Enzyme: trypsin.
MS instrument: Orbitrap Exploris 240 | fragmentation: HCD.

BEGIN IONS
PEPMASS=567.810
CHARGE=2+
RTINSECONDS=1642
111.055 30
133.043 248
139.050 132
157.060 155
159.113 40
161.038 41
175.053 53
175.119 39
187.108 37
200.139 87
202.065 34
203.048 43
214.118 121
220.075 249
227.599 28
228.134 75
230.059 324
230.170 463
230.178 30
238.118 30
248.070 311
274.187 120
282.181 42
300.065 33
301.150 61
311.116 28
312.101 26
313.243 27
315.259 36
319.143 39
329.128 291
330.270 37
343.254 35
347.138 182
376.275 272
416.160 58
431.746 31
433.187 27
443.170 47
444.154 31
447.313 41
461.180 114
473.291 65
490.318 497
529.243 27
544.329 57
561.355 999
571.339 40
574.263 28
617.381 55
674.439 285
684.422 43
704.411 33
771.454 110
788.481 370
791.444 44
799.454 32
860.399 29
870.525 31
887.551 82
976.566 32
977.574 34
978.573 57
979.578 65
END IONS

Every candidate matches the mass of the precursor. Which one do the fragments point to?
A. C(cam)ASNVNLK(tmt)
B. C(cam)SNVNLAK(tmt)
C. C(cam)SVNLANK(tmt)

C. Matched b and y ions by option: 1 for A, 6 for B and 10 for C.

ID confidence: 99%
Peak labels:
m/z 376.275: y1
m/z 490.318: y2
m/z 561.355: y3
m/z 674.439: y4
m/z 788.481: y5
m/z 887.551: y6
m/z 248.070: b2
m/z 347.138: b3
m/z 461.180: b4
m/z 574.263: b5
m/z 473.291: y2-NH3
m/z 544.329: y3-NH3
m/z 771.454: y5-NH3
m/z 870.525: y6-NH3
m/z 230.059: b2-H2O
m/z 329.128: b3-H2O
m/z 443.170: b4-H2O
m/z 444.154: b4-NH3
m/z 133.043: a1
m/z 220.075: a2
m/z 319.143: a3
m/z 433.187: a4
m/z 159.113: internal-SV-CO
m/z 187.108: internal-SV
m/z 200.139: internal-NL-CO
m/z 214.118: internal-VN
m/z 228.134: internal-NL
m/z 301.150: internal-SVN
m/z 230.170: cleaved tag